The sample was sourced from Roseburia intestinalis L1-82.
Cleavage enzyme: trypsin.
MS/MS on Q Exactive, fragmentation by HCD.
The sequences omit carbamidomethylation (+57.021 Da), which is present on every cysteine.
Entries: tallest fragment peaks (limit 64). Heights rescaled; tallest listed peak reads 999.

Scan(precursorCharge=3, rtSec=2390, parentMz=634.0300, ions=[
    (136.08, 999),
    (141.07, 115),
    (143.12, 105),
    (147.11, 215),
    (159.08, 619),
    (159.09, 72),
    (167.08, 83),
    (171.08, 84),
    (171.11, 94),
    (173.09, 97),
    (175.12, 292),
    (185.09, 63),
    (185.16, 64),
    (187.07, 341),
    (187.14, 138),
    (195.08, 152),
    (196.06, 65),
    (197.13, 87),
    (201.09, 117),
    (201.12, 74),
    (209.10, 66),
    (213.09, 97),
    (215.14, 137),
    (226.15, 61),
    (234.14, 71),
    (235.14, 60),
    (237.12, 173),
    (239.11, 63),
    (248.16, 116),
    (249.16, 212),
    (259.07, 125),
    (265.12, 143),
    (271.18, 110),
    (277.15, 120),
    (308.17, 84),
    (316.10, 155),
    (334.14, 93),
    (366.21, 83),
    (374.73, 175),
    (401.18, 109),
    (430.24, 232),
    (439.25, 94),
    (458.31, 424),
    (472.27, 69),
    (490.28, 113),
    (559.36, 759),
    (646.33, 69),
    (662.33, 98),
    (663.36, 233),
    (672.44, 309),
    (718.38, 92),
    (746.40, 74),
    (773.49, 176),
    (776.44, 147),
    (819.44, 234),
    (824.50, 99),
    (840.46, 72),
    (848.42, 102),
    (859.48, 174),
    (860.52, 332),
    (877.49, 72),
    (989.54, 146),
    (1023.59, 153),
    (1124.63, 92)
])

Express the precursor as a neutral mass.
Take the m/z, subtract 1.00728, multiply what remains by 3, and you get 1899.068 Da.

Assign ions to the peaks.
[(136.08, "immonium Y"), (141.07, "int. TG-H2O"), (143.12, "a2"), (159.08, "int. TG"), (171.11, "b2"), (175.12, "y1"), (187.14, "int. IT-CO"), (197.13, "int. IT-H2O"), (215.14, "int. IT"), (237.12, "int. TY-CO"), (265.12, "int. TY"), (271.18, "y2-NH3"), (308.17, "int. GLH"), (430.24, "b8-H2O++"), (439.25, "b8++"), (458.31, "y4"), (559.36, "y5"), (646.33, "b6-NH3"), (663.36, "b6"), (672.44, "y6"), (773.49, "y7"), (776.44, "b7"), (859.48, "b8-H2O"), (860.52, "y8"), (877.49, "b8"), (1023.59, "y9"), (1124.63, "y10")]

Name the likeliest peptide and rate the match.
IGLHNQITYSTLTGILR (confidence 0.99)

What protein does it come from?
Lipopolysaccharide export system ATP-binding protein LptB (lptB_2, A0AAQ2Z8R7), residues 101 to 117; it is shared, with other genes numbering 1.

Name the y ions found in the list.
y1, y4, y5, y6, y7, y8, y9 and y10.

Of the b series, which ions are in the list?
b2, b6, b7 and b8.

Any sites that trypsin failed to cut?
Zero.